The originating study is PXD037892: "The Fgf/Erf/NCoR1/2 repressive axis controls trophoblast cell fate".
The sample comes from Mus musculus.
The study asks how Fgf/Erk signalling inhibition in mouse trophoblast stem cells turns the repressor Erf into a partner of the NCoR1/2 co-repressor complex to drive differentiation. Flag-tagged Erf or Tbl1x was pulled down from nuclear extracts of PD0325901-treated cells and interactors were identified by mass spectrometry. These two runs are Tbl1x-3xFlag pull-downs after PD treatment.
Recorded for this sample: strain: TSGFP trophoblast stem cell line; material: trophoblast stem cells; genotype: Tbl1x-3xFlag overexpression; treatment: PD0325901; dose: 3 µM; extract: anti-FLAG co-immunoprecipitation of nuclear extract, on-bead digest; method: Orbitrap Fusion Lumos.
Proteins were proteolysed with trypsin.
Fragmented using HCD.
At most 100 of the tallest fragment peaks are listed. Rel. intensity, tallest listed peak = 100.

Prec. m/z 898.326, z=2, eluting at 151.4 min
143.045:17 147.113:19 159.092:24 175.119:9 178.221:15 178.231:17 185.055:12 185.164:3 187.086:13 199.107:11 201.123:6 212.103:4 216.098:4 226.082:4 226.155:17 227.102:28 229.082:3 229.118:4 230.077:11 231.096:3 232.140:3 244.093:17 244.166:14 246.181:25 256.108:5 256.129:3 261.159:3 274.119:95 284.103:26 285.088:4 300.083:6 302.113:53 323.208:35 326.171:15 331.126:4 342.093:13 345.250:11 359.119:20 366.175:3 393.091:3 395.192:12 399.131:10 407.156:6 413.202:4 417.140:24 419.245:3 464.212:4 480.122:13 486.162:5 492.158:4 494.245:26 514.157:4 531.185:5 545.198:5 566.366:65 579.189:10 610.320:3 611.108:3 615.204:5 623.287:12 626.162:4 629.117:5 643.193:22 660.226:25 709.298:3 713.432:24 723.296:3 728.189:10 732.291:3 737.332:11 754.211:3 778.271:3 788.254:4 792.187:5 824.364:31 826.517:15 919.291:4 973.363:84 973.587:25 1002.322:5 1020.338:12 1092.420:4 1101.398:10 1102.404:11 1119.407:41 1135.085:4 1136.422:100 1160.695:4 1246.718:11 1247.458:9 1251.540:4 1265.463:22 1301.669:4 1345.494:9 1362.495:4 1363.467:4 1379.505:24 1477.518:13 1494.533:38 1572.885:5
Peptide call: DWDNEYC[Methylthio]SNEC[Methylthio]VVK
How sure: very strong, 99%
Runners-up: none
Monoisotopic mass: 1794.6358 Da
Explained intensity: 59%
Cleavages seen: 12 of 13
Protein match: TOX high mobility group box family member 4 (Tox4, Q8BU11)
Taxon: Mus musculus
Precursor neutral mass: 1794.637 Da
Order taken from the database: D1-W2
Marked peaks: 147.11 = y1 +K; 246.18 = y2 +V; 345.25 = y3 +V; 494.25 = y4 +C[Methylthio]; 623.29 = y5 +E; 737.33 = y6 +N; 824.36 = y7 +S; 973.36 = y8 +C[Methylthio]; 1136.42 = y9 +Y; 1265.46 = y10 +E; 1379.51 = y11 +N; 1494.53 = y12 +D; 302.11 = b2 +DW; 417.14 = b3 +D; 531.19 = b4 +N; 660.23 = b5 +E; 1119.41 = y9-NH3; 1247.46 = y10-H2O; 1477.52 = y12-NH3; 284.10 = b2-H2O; 399.13 = b3-H2O; 514.16 = b4-NH3; 643.19 = b5-NH3; 274.12 = a2; 216.10 = int. NE-CO; 226.08 = int. NE-H2O; 230.08 = int. DN; 244.09 = int. NE; 331.13 = int. SNE; 359.12 = int. DNE; 393.09 = int. NEC[Methylthio]; 407.16 = int. NEY; 480.12 = int. C[Methylthio]SNE; 492.16 = int. NEC[Methylthio]V; 545.20 = int. WDNE; 159.09 = immonium W